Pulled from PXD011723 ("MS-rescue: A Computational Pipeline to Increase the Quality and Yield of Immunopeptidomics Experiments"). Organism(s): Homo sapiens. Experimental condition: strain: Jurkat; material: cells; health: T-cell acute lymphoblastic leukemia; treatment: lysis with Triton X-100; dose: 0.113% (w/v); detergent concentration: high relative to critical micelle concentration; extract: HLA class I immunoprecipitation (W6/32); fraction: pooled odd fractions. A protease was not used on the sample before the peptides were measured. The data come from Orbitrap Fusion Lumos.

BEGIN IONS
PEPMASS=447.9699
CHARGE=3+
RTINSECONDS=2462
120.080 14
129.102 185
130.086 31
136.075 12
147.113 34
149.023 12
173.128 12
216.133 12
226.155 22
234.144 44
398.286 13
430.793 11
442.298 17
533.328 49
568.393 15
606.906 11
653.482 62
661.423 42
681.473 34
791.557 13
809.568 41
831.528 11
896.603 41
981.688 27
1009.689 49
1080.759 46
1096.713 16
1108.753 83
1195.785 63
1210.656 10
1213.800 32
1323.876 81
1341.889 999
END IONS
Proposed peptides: {"RIKLGLKSLVSK": "80%", "RIKLGIKSLVSK": "20%"}
Identified fragments (first sequence): 129.102 y1-H2O; 130.086 y1-NH3; 147.113 y1; 216.133 y2-H2O; 234.144 y2; 398.286 b3; 442.298 internal LKSL; 533.328 y5; 568.393 b5; 653.482 a6; 661.423 y6; 681.473 b6; 791.557 b7-H2O; 809.568 b7; 831.528 y8; 896.603 b8; 981.688 a9; 1009.689 b9; 1080.759 a10; 1108.753 b10; 1195.785 b11; 1341.889 prec